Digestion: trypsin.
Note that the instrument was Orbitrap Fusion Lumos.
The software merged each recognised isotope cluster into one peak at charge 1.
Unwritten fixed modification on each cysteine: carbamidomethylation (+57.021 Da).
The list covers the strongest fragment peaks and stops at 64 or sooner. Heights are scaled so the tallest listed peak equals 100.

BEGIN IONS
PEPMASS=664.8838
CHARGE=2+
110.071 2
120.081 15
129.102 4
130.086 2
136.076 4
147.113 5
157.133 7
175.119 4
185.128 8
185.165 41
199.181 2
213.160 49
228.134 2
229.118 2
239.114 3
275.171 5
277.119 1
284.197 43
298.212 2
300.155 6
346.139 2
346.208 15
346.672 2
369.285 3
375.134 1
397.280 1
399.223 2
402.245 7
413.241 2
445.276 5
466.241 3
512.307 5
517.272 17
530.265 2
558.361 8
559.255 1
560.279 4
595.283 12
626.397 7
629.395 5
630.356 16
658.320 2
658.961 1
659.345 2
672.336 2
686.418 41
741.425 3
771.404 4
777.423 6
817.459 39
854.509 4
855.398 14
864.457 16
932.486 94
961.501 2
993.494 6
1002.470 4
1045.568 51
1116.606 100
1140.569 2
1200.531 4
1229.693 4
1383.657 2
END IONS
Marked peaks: 129.102 y1-18; 130.086 y1-17; 147.113 y1; 157.133 int. LA-28; 185.128 int. LA; 185.165 a2; 213.160 b2; 228.134 int. VAG; 229.118 int. LD; 275.171 y3; 284.197 b3; 298.212 int. LAL; 300.155 int. ALD; 346.208 y4; 369.285 a4; 375.134 int. DMGA; 397.280 b4; 413.241 int. LALD; 445.276 y5; 512.307 b5; 558.361 y6; 629.395 y7; 686.418 y8; 771.404 b8; 817.459 y9; 932.486 y10; 1045.568 y11; 1116.606 y12; 1229.693 y13
What it could be:
  VLALDMGALVAGAK (0.99)
Theoretical neutral mass: 1327.7534 Da
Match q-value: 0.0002
Measured neutral mass: 1327.753 Da
Stretches of unproven order: G12-A13